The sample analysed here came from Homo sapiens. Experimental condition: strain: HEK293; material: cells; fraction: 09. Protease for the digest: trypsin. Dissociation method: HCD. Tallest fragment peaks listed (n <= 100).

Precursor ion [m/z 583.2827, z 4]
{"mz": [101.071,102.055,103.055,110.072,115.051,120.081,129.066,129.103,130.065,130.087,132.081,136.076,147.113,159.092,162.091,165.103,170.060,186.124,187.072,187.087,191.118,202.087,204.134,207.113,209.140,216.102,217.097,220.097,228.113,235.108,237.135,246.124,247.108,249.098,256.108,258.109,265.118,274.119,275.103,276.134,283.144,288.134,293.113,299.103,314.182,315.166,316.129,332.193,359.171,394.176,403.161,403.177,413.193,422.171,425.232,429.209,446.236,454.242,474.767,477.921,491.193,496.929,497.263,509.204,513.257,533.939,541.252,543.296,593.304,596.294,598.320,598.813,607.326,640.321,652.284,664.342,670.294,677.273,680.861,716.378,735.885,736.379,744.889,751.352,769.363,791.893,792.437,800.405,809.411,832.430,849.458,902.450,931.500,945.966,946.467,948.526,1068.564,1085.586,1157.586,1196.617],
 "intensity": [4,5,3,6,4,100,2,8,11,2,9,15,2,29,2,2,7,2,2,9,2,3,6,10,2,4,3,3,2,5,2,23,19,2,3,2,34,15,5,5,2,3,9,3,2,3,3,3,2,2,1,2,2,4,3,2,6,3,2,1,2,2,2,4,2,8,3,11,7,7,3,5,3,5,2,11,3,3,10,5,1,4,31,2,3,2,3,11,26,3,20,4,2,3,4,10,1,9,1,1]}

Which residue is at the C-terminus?
K = lysine.

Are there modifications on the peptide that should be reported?
None to report.

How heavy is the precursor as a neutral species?
With 1.00728 as the proton mass, (m/z − 1.00728) × 4 = 2329.102 Da.

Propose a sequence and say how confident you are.
EYFSWEGAFQHVGKAFNQGK, probability 99%

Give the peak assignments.
Imm-Q (101.071), a1+ (102.055), Imm-H (110.072), Imm-F (120.081), internal GA (129.066), y1-H2O+ (129.103), y1-NH3+ (130.087), Imm-Y (136.076), y1+ (147.113), Imm-W (159.092), y2-H2O+ (186.124), internal EG (187.072), y2+ (204.134), internal FS-CO (207.113), internal HV-CO (209.140), internal FS-H2O (217.097), internal FS (235.108), internal HV (237.135), internal SW-CO (246.124), internal SW-H2O (256.108), internal EGA (258.109), a2+ (265.118), internal SW (274.119), b2-H2O+ (275.103), internal FQ (276.134), internal WE-CO (288.134), b2+ (293.113), y3-H2O+ (314.182), y3-NH3+ (315.166), internal WE (316.129), y3+ (332.193), internal SWE (403.161), internal FQH (413.193), b3-H2O+ (422.171), y8++ (425.232), y4-NH3+ (429.209), y4+ (446.236), y12+++ (454.242), y9++ (474.767), y13+++ (477.921), y14+++ (496.929), y14+++ iso1 (497.263), b4-H2O+ (509.204), y10++ (543.296), y5+ (593.304), y11-NH3++ (598.813), y11++ (607.326), y6+ (664.342), y12++ (680.861), y13++ (716.378), y14-NH3++ (736.379), y14++ (744.889), y7+ (792.437), y15-H2O++ (800.405), y15++ (809.411), y8-NH3+ (832.430), y8+ (849.458), y16++ (902.450), y9-NH3+ (931.500), y17++ (945.966), y17++ iso1 (946.467), y9+ (948.526), y10-NH3+ (1068.564), y10+ (1085.586), y11-NH3+ (1196.617)